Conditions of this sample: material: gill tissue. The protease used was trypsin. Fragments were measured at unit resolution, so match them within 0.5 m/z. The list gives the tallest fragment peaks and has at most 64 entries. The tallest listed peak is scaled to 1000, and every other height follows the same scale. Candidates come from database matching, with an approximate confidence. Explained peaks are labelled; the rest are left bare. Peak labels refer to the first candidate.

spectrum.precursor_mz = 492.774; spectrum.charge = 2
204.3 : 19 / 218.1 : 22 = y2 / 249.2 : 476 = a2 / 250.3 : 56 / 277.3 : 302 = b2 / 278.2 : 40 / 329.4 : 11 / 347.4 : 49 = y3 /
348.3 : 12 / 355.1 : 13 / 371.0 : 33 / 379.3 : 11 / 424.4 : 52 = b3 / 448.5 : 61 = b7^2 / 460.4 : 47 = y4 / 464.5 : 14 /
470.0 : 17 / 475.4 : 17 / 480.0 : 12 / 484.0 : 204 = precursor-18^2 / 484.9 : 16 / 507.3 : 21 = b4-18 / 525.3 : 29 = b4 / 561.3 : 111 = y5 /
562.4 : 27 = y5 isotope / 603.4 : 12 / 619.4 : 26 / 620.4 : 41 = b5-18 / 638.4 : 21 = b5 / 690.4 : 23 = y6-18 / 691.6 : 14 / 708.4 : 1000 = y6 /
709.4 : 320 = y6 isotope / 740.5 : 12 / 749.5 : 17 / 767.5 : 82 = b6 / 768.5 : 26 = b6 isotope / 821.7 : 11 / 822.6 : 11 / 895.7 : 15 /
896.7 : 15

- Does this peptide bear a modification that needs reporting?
  No, there is none to report.

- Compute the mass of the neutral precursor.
  Subtract 1.00728 from the m/z and multiply the result by 2: 983.533 Da.

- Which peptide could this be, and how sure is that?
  {"YIFTIEKA": "99%"}

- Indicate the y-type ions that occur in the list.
  y2, y3, y4, y5 and y6.

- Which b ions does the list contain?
  b2, b3, b4, b5, b6 and b7.

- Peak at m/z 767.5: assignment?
  At m/z 767.5 the ion is b6, which denotes the first 6 residues (YIFTIE), charge 1+.